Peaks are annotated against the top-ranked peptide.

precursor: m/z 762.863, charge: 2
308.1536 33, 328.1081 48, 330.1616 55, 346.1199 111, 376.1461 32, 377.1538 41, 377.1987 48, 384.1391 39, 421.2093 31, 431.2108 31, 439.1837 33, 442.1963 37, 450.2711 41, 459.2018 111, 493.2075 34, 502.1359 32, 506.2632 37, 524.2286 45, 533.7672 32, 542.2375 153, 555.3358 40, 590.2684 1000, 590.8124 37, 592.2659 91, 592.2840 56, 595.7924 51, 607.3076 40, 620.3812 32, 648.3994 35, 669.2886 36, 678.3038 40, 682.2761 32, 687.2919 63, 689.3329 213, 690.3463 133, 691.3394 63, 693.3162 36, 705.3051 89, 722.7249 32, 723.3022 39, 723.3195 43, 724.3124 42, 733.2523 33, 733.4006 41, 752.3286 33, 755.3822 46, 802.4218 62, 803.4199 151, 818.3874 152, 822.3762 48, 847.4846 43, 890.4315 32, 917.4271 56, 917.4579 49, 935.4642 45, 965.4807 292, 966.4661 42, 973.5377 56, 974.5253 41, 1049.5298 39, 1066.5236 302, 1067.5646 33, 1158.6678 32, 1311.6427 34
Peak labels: b3-18 = 328.1081, int. SEI = 330.1616, b3 = 346.1199, a4 = 431.2108, b4 = 459.2018, y3 = 493.2075, y8^2 = 533.7672, b5-18 = 542.2375, y4 = 590.2684, y5 = 689.3329, b6-18 = 705.3051, b6 = 723.3195, y6 = 802.4218, b7-18 = 818.3874, b8-18 = 917.4579, b8 = 935.4642, y7 = 965.4807, y8 = 1066.5236
Peptide candidates:
1. ESEITYLVPWC(cam)K, 0.99
Chemical formula: C70H105N15O21S
Share of listed intensity explained: 57%
Cleavages seen: 7 of 11
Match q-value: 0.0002
Measured neutral mass: 1523.711 Da

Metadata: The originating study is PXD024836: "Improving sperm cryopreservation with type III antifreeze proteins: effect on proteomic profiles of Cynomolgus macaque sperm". The sample: organism: Macaca fascicularis; material: sperm. For digestion, trypsin was used. Acquisition was done on timsTOF Pro.